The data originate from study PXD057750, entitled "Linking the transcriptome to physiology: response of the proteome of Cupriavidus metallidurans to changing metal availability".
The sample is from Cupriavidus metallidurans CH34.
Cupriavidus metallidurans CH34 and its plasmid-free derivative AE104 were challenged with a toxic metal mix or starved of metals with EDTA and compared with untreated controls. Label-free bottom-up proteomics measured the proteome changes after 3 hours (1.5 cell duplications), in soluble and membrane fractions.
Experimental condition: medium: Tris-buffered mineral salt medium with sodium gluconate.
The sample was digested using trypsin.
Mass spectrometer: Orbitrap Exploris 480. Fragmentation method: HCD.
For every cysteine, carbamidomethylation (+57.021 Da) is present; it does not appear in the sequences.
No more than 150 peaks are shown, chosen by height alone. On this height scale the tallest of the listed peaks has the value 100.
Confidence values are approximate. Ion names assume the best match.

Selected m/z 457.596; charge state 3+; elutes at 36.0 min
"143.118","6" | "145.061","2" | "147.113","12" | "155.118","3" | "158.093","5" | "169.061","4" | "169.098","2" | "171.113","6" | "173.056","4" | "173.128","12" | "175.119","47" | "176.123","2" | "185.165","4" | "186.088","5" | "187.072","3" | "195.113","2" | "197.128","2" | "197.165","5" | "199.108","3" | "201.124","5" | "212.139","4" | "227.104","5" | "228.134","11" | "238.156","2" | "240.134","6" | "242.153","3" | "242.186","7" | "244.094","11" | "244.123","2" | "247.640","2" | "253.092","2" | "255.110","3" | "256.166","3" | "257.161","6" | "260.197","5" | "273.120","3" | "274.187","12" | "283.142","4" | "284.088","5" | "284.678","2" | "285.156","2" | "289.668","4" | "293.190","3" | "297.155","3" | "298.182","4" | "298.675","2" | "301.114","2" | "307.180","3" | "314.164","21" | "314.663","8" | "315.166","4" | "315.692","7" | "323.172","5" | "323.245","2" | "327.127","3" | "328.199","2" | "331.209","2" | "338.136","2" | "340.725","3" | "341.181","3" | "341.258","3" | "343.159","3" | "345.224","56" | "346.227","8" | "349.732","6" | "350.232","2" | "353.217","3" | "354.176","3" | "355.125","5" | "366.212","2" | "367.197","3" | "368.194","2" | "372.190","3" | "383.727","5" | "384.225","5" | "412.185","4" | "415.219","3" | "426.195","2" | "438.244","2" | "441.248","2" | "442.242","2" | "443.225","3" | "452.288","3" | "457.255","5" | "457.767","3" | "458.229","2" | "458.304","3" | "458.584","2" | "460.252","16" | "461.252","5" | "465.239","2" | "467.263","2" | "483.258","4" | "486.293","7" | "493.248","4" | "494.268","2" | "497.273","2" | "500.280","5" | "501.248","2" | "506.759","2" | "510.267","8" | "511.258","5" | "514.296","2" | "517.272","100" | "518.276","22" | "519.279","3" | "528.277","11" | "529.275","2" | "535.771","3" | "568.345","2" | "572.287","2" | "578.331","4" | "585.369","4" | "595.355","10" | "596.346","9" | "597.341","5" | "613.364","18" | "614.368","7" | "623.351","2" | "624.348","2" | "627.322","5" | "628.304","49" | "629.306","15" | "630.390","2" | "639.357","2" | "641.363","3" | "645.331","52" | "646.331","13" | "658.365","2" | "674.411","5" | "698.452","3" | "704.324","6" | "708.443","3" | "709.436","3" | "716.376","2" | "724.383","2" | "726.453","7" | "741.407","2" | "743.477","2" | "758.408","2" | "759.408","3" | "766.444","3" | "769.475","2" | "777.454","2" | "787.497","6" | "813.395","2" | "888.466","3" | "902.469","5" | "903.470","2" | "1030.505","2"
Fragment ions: internal-AV-CO (143.118) | internal-GS (145.061) | y1-NH3 (158.093) | internal-AV (171.113) | internal-GD (173.056) | internal-SI-CO (173.128) | y1 (175.119) | y1 13C (176.123) | internal-QG (186.088) | internal-DA (187.072) | internal-SI (201.124) | internal-VQ (228.134) | b2 (242.186) | internal-GDA (244.094) | internal-QGS-H2O (255.110) | y2-NH3 (257.161) | internal-QGS (273.120) | y2 (274.187) | internal-VQG (285.156) | b6-H2O++ (298.182) | b6-NH3++ (298.675) | internal-QGD (301.114) | y6-H2O++ (314.164) | y6-H2O++ 13C (314.663) | y6-H2O++ 13C2 (315.166) | y6++ (323.172) | b3-H2O (323.245) | y3-NH3 (328.199) | b3 (341.258) | internal-GDAV (343.159) | y3 (345.224) | y3 13C (346.227) | internal-VQGS (372.190) | y4-H2O (442.242) | y4-NH3 (443.225) | b4-NH3 (452.288) | y4 (460.252) | y4 13C (461.252) | y10-H2O++ (506.759) | y5 (517.272) | y5 13C (518.276) | y5 13C2 (519.279) | a6 (585.369) | b6-H2O (595.355) | b6 (613.364) | b6 13C (614.368) | y6-H2O (627.322) | y6-NH3 (628.304) | y6-NH3 13C (629.306) | y6 (645.331) | y6 13C (646.331) | a7 (698.452) | b7-H2O (708.443) | b7 (726.453) | y7 (758.408) | y9 (902.469) | y9 13C (903.470)
Proposed sequence: IKVQGSIQGDAVR - high
Elemental formula: C58H103N19O19 | Monoisotopic mass: 1369.7678 Da | Matched intensity: 66% | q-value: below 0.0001 | Observed mass: 1369.766 Da